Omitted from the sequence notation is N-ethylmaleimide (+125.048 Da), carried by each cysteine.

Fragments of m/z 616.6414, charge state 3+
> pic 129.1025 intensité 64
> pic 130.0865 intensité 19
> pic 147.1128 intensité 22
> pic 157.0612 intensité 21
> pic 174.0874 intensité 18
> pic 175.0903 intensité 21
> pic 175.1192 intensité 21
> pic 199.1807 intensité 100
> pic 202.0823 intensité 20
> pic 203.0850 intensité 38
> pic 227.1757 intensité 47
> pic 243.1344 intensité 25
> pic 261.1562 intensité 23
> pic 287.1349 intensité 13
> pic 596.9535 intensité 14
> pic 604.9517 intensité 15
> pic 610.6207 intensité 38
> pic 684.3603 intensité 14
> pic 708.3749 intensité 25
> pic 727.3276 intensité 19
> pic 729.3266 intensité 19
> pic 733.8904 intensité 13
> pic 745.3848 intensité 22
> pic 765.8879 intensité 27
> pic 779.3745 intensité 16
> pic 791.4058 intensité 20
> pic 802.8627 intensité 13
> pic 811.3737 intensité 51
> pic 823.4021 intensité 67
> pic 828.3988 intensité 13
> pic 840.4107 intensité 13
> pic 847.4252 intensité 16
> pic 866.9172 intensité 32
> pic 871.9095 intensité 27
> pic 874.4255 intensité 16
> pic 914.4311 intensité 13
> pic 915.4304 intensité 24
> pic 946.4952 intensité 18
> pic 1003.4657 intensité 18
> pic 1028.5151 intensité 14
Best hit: IIVKM(ox)DEEEQDQLNK (confidence 0.90)
Chemical formula: C77H130N20O30S
Monoisotopic mass: 1846.8982 Da
Error: +2.2 ppm
Intensity explained: 42%
Backbone bonds with an ion: 6 of 14
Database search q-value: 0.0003
Precursor neutral mass: 1846.902 Da
Order not fixed by the main ion series: V3-E7, Q10-L13
Fragment ions:
129.1025 → y1-H2O
130.0865 → y1-NH3
147.1128 → y1
199.1807 → a2
227.1757 → b2
261.1562 → y2
729.3266 → b12-NH3^2
745.3848 → y6
779.3745 → y13-CH4SO^2
802.8627 → y13-NH3^2
811.3737 → y13^2
874.4255 → y7
1003.4657 → y8

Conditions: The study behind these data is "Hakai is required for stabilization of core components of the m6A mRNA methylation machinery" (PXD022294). Organism: Drosophila melanogaster. Sample conditions: strain: S2R+; material: cells; genotype: control knockdown (lacZ dsRNA). Protease for the digest: trypsin. The instrument was Q Exactive Plus, and the fragmentation method was HCD.